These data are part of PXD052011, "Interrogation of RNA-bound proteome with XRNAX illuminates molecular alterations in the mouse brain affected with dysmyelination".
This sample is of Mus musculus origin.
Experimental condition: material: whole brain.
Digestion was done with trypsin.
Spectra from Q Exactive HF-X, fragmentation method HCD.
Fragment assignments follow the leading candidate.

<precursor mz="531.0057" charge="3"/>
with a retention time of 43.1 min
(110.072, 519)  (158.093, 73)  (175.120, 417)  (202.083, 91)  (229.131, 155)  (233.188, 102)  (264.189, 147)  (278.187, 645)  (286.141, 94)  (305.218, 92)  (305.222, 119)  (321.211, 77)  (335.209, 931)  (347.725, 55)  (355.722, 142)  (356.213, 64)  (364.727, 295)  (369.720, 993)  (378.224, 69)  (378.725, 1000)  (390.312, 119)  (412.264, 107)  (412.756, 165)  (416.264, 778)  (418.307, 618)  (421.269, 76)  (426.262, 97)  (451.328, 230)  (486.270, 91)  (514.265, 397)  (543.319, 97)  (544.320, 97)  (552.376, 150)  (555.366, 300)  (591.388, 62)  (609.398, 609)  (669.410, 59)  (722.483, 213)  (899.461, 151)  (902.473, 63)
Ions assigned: 110.072 Imm-H, 202.083 internal NS, 278.187 b(2)²⁺, 305.218 intact tag, 335.209 b(3)²⁺, 369.720 b(4)-H2O²⁺, 378.725 b(4)²⁺, 390.312 a(1), 418.307 b(1), 426.262 b(5)-H2O²⁺, 451.328 y(1), 552.376 y(2), 555.366 b(2), 591.388 y(3)-H2O, 609.398 y(3), 669.410 b(3), 722.483 y(4)
Sequence: [TMTpro]-LHNSLIGTK[TMTpro], probability 0.99
Molecular formula: C59[13C]14H125N15[15N]4O19
Explained intensity: 64%
Cleavages seen: 8 of 8
Protein's organism: Mus musculus
Observed mass: 1589.995 Da